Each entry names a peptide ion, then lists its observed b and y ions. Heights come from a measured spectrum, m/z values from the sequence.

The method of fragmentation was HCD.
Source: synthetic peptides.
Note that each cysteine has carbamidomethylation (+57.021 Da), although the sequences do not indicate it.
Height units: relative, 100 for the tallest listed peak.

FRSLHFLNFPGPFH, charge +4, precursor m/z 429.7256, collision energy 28
156.08 47 y1
200.60 4 y3 2+
277.64 30 y5 2+
303.15 9 y2
304.18 1 b2
321.18 27 b5 2+
351.17 1 y6 2+
391.21 1 b3
394.71 47 b6 2+
400.20 22 y3
451.26 32 b7 2+
457.22 39 y4
504.29 5 b4
508.28 100 b8 2+
554.27 33 y5
581.81 19 b9 2+
641.35 33 b5
788.42 8 b6
901.50 2 b7
1015.55 3 b8

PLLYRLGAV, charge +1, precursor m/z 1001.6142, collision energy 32
211.14 49 b2
324.23 66 b3
359.23 6 y4
487.29 18 b4
515.33 16 y5
643.39 100 b5
678.39 16 y6
756.48 12 b6
791.48 10 y7
813.50 9 b7
884.54 33 b8
904.56 10 y8

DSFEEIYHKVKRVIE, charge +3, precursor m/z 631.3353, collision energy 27
148.06 4 y1
203.07 22 b2
261.14 1 y2
350.13 4 b3
372.24 1 y6 2+
436.29 5 y7 2+
479.18 4 b4
504.82 10 y8 2+
516.31 2 y4
586.35 21 y9 2+
608.22 4 b5
624.80 1 b10 2+
642.89 23 y10 2+
644.41 5 y5
707.41 63 y11 2+
721.30 1 b6
743.48 4 y6
771.94 100 y12 2+
845.47 77 y13 2+
871.57 3 y7
872.97 2 b14 2+
888.99 4 y14 2+
1008.63 1 y8

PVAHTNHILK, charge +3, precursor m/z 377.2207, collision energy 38
147.11 100 y1
197.13 32 b2
203.12 12 b4 2+
260.20 52 y2
268.17 10 b3
310.66 7 b6 2+
373.28 11 y3
379.19 16 b7 2+
405.22 12 b4
431.75 11 y7 2+
506.27 6 b5
510.34 8 y4
620.32 16 b6
624.38 4 y5
725.43 20 y6
757.37 16 b7

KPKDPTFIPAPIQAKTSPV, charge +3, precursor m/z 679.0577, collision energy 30
118.09 1 y1
215.14 40 y2
226.15 6 b2
302.17 5 y3
334.19 1 b6 2+
354.25 2 b3
407.73 19 b7 2+
422.25 2 y8 2+
464.27 26 b8 2+
469.28 7 b4
470.78 100 y9 2+
506.30 7 y10 2+
512.79 18 b9 2+
531.31 10 y5
548.31 18 b10 2+
554.82 43 y11 2+
566.33 2 b5
596.84 4 b11 2+
602.35 19 y6
611.36 4 y12 2+
653.38 2 b12 2+
667.38 5 b6
717.41 2 b13 2+
730.41 27 y7
752.93 1 b14 2+
814.45 31 b7
841.46 1 y16 2+
843.49 9 y8
867.50 1 b16 2+
911.02 3 b17 2+
927.53 65 b8
940.55 41 y9
1011.58 7 y10
1024.58 1 b9
1095.62 22 b10
1108.64 29 y11
1305.76 1 b12